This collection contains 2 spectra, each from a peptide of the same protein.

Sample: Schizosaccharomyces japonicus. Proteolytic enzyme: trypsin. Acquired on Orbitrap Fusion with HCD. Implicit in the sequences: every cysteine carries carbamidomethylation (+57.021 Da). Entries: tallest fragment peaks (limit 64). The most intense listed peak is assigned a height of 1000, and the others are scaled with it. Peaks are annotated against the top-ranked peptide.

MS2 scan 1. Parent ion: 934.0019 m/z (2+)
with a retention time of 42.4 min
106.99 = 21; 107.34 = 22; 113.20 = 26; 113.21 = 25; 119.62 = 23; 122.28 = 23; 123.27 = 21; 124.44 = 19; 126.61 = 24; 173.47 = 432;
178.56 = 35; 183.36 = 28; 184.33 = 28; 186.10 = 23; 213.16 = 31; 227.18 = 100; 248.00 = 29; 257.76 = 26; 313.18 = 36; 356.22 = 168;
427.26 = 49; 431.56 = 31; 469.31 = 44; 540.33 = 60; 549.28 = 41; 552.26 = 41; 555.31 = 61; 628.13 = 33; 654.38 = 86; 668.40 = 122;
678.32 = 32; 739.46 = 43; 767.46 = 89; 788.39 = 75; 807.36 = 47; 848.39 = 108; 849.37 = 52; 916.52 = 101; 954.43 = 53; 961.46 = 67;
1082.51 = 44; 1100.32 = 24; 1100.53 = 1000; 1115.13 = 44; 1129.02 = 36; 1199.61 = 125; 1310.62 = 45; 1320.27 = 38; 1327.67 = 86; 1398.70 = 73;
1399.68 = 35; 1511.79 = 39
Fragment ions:
  552.26 y4
  788.39 y6
  1100.53 y9
  1199.61 y10
  1327.67 y11
  1398.70 y12
  1511.79 y13
  227.18 b2
  356.22 b3
  469.31 b4
  540.33 b5
  668.40 b6
  767.46 b7
  1082.51 y9-H2O
  1310.62 y11-NH3
  313.18 int(IAQ)
  427.26 int(LEIA)
  549.28 int(PSQHV)
  678.32 int(PSQHVE)
Suggested sequence: LLEIAQVPSQHVEEFK, 99%

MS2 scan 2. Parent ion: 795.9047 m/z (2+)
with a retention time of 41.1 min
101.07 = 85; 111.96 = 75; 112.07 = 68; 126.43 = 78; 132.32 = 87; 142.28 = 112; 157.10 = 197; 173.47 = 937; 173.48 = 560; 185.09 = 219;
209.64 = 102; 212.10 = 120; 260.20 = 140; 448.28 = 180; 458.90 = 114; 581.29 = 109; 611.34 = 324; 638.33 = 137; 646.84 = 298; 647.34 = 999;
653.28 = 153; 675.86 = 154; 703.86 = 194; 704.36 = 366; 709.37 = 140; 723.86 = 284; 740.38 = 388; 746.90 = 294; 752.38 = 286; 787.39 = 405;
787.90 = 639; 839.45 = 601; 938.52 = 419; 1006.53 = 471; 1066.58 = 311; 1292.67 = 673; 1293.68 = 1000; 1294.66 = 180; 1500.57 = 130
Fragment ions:
  260.20 y2
  448.28 y4
  611.34 y5
  740.38 y6
  839.45 y7
  938.52 y8
  1066.58 y9
  1292.67 y11
  646.84 y11++
  703.86 y12++
  752.38 y13++
  185.09 b2
  653.28 b6
  638.33 y11-NH3++
  157.10 a2
  787.39 precursor-NH3++
  212.10 int(PN)
  101.07 immonium Q
  1293.68 y11 isotope
Suggested sequence: SPNPEQVVEYSTLK, 99%

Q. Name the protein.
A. UTP--glucose-1-phosphate uridylyltransferase (fyu1, B6JXG2).

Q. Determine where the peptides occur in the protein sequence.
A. SPNPEQVVEYSTLK (85-98), LLEIAQVPSQHVEEFK (299-314).

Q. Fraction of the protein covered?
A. Of the 506 residues in the protein, the peptides cover 30, or 6%.